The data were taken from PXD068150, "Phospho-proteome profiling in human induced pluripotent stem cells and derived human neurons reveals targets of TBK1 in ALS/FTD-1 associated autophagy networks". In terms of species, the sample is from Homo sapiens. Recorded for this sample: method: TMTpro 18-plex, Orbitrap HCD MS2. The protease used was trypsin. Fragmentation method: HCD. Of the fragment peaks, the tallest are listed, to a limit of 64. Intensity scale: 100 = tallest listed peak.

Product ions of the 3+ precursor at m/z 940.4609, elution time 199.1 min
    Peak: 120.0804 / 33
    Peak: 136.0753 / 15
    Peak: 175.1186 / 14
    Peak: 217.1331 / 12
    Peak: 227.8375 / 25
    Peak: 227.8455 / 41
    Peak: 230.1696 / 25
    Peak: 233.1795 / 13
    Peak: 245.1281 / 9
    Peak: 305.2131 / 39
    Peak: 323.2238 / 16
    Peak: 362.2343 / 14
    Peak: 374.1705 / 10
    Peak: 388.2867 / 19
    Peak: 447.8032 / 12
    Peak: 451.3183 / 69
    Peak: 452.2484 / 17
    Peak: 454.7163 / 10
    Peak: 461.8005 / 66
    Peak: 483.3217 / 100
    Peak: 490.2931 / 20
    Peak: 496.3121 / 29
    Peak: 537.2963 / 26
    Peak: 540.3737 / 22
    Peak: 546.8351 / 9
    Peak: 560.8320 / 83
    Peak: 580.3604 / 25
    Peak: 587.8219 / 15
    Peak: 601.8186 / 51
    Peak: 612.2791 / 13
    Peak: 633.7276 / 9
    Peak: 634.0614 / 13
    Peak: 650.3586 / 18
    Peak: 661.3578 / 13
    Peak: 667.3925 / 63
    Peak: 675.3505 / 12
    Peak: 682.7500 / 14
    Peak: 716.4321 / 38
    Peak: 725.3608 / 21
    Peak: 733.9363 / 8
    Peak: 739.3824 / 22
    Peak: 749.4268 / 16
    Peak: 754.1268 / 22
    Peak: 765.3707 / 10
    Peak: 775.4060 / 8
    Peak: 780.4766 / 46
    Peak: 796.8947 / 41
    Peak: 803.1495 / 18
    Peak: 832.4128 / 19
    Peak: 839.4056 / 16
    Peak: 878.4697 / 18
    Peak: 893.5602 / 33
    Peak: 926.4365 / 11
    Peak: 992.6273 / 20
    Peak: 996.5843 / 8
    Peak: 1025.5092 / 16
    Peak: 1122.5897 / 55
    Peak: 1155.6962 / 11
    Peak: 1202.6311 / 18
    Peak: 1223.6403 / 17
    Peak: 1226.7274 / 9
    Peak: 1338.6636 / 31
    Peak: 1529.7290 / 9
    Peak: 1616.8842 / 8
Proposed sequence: [TMTpro]-M[Oxidation]C[Carbamidomethyl]INSVGNGDIDTPFEVSQFLR
Probability correct: 0.99
PTMs: a TMTpro tag on the N-terminus, oxidation on M1 and carbamidomethylation on C2; Elemental formula: C115[13C]7H192N30[15N]2O40S2; Theoretical neutral mass: 2818.3591 Da; Mass error: +0.6 ppm; Share of listed intensity explained: 22%; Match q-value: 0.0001; Organism: Homo sapiens; Measured neutral mass: 2818.361 Da
Fragment ions: 120.0804 [Imm-F] | 175.1186 [y1] | 305.2131 [tag ion] | 452.2484 [b1] | 612.2791 [b2] | 650.3586 [y5] | 725.3608 [b3] | 749.4268 [y6] | 775.4060 [b4-64] | 839.4056 [b4] | 878.4697 [y7] | 926.4365 [b5] | 1025.5092 [b6] | 1122.5897 [y9] | 1223.6403 [y10] | 1338.6636 [y11]